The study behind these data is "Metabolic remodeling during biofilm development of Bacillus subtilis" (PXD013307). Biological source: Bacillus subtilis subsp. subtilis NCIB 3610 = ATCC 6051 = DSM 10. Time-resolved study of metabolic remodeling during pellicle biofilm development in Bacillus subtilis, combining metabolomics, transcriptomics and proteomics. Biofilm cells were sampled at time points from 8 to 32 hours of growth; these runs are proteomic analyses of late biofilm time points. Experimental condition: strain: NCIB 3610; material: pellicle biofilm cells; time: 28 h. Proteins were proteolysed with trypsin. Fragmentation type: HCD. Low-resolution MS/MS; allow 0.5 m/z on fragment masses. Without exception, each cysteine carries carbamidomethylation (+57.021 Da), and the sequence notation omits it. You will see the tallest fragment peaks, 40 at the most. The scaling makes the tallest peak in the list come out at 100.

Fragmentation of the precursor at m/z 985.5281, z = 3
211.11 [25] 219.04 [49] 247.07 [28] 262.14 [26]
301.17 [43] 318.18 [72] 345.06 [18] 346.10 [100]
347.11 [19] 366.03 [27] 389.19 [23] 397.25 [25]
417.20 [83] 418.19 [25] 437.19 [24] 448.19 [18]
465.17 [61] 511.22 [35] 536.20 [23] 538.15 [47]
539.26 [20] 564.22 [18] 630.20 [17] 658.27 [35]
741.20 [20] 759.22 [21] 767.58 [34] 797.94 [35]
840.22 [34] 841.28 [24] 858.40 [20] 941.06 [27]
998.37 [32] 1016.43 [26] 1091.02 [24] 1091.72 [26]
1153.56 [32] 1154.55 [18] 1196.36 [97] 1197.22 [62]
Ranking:
1) VVFAFPLWNFTVPAVLHTYVDYLSR	fairly high, 90%
Modifications: none; Molecular formula: C146H208N32O34; Precursor error: +3.2 ppm; Matched intensity: 56%; Source protein: FMN-dependent NADH:quinone oxidoreductase 1 (azoR1, O35022); Residues: 93-117; Neutral mass: 2953.562 Da; Residues whose order the peaks leave open: V1-F3, P6-L7, F10-V12, P13-L16, T18-D21, Y22-L23, S24-R25
Labelled peaks:
262.14  y2
538.15  y4
1016.43  y8
1153.56  y9
767.58  y13(2+)
941.06  y16(2+)
998.37  y17(2+)
1091.02  y18(2+)
1196.36  y20(2+)
797.94  y20(3+)
346.10  b3
417.20  b4
564.22  b5
858.40  y15-H2O(2+)
318.18  a3
389.19  a4
536.20  a5
418.19  b4 isotope
539.26  y4 isotope
1154.55  y9 isotope